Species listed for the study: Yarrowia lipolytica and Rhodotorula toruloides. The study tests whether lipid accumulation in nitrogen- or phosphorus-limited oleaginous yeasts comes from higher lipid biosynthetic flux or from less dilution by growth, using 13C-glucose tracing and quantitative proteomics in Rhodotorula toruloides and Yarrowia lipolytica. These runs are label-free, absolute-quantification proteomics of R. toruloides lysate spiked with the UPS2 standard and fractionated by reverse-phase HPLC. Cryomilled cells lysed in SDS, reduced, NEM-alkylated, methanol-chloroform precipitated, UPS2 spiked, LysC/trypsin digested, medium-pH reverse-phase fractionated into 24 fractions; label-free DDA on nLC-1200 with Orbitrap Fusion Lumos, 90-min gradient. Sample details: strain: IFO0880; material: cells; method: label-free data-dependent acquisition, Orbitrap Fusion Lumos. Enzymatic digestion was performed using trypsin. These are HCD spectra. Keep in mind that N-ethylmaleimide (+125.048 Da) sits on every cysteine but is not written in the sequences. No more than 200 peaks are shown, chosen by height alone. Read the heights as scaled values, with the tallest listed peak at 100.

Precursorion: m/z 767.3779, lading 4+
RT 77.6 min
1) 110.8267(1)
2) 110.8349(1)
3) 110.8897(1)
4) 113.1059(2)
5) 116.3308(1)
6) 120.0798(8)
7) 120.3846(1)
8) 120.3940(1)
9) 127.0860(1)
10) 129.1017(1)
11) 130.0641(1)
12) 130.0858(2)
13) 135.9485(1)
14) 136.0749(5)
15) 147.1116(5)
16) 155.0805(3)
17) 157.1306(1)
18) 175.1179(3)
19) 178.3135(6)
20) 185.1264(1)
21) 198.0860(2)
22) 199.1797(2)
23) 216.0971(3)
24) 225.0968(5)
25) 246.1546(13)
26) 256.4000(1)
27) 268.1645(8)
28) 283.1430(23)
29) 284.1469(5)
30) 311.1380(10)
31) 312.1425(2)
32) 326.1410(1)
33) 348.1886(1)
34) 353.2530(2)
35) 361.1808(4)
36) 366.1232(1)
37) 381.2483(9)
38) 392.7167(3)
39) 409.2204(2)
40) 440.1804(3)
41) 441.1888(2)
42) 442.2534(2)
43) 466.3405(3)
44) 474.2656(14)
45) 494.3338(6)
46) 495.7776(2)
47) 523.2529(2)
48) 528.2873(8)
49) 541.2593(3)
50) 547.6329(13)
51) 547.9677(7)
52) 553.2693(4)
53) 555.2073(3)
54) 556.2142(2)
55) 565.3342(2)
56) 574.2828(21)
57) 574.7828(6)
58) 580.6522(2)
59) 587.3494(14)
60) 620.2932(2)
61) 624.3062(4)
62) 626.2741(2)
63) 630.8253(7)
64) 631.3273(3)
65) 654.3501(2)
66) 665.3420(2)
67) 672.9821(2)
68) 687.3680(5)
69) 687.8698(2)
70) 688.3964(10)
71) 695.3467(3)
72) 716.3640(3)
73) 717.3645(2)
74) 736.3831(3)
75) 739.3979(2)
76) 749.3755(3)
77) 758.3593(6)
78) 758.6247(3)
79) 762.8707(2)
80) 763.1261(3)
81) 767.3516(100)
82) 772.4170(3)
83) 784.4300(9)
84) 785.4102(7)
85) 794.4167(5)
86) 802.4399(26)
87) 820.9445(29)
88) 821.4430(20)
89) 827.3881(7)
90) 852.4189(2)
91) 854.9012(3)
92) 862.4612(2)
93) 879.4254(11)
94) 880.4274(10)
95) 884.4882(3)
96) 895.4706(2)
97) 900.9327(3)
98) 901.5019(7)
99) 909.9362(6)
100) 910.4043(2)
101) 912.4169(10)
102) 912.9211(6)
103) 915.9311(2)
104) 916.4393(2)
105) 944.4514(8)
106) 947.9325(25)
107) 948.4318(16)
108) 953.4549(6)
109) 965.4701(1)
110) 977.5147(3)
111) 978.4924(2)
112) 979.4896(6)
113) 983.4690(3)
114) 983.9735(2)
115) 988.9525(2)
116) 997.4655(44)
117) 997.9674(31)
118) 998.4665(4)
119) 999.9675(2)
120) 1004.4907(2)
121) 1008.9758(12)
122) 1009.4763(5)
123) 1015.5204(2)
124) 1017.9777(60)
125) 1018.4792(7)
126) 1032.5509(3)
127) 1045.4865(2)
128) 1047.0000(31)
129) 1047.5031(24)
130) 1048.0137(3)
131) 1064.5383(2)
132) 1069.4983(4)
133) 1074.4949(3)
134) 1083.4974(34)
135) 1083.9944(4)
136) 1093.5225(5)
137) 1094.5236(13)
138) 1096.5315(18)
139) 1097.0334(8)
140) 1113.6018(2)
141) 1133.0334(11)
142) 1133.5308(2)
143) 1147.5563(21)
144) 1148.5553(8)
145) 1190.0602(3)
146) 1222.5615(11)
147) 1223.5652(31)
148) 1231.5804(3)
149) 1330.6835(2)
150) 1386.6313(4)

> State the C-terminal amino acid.
Arginine (R).

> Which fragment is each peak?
{"175.1179": "y1 +R", "246.1546": "y2 +A", "361.1808": "y3 +D", "474.2656": "y4 +I", "587.3494": "y5 +I", "688.3964": "y6 +T", "802.4399": "y7 +N", "901.5019": "y8 +V", "1032.5509": "y9 +M", "758.3593": "y20(3+)", "225.0968": "b2 +SH", "326.1410": "b3 +T", "440.1804": "b4 +N", "553.2693": "b5 +I", "624.3062": "b6 +A", "695.3467": "b7 +A", "794.4167": "b8 +V", "895.4706": "b9 +T", "1330.6835": "b13", "852.4189": "b16(2+) +PEF", "909.9362": "b17(2+) +D", "953.4549": "b18(2+) +S", "1017.9777": "b19(2+) +E", "1083.4974": "b20(2+) +M", "1133.0334": "b21(2+) +V", "1190.0602": "b22(2+) +N", "827.3881": "b23(3+) +T", "784.4300": "y7-H2O", "785.4102": "y7-NH3", "392.7167": "y7-H2O(2+)", "884.4882": "y8-NH3", "442.2534": "y8-H2O(2+)", "1015.5204": "y9-NH3", "1231.5804": "y11-NH3", "495.7776": "b10-H2O(2+)", "900.9327": "b17-H2O(2+)", "944.4514": "b18-H2O(2+)", "1008.9758": "b19-H2O(2+)", "1074.4949": "b20-H2O(2+)", "762.8707": "prec-H2O(4+)", "763.1261": "prec-NH3(4+)", "185.1264": "int IA", "198.0860": "int TN-H2O", "216.0971": "int TN", "120.0798": "immonium F", "1009.4763": "b19-H2O(2+) 13C", "1018.4792": "b19(2+) 13C", "1083.9944": "b20(2+) 13C", "1133.5308": "b21(2+) 13C"}

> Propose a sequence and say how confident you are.
1. SHTNIAAVTLQGHPEFDSEMVNTIIDAR [very high]

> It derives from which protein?
BY PROTMAP: gi|472584205|gb|EMS21811.1| GMP synthase [Rhodosporidium toruloides NP11] gi|647394469|emb|CDR35699.1| RHTO0S01e05160g1_1 [Rhodosporidium toruloides] (FGENESH: predicted gene_10.130, A0A0K3CL65, Rhodotorula toruloides), residues 228 to 255.

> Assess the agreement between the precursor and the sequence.
Using the theoretical m/z of 767.3792, one obtains an error of -1.7 ppm.